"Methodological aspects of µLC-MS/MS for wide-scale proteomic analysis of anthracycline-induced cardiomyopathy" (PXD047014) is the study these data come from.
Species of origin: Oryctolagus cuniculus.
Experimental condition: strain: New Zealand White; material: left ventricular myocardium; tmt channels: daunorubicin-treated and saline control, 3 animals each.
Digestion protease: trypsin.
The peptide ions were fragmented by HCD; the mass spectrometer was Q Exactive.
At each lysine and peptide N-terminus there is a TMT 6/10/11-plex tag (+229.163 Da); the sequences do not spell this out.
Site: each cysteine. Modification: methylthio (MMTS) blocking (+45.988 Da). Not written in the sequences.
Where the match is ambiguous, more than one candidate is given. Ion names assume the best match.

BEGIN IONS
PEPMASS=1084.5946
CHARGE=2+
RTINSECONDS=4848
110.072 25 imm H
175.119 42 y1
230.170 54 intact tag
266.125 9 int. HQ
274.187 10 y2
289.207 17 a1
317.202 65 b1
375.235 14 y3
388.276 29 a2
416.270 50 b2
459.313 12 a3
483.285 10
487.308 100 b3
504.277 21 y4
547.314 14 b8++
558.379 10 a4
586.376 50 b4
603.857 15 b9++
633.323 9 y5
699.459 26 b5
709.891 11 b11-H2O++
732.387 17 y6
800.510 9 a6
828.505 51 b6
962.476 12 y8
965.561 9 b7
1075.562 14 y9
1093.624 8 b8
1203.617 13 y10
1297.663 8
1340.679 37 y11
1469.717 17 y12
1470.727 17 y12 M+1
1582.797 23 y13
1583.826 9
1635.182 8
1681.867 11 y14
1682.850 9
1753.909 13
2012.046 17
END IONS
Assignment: SVAVLEHQLTEVEETVR [0.99]
Modifications: only the fixed ones; Molecular formula: C91[13C]4H159N24[15N]O32; Theoretical neutral mass: 2167.1688 Da; Mass error: +2.7 ppm; Bonds covered: 15 of 16; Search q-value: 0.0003; Precursor neutral mass: 2167.175 Da; Stretches of unproven order: T10-E11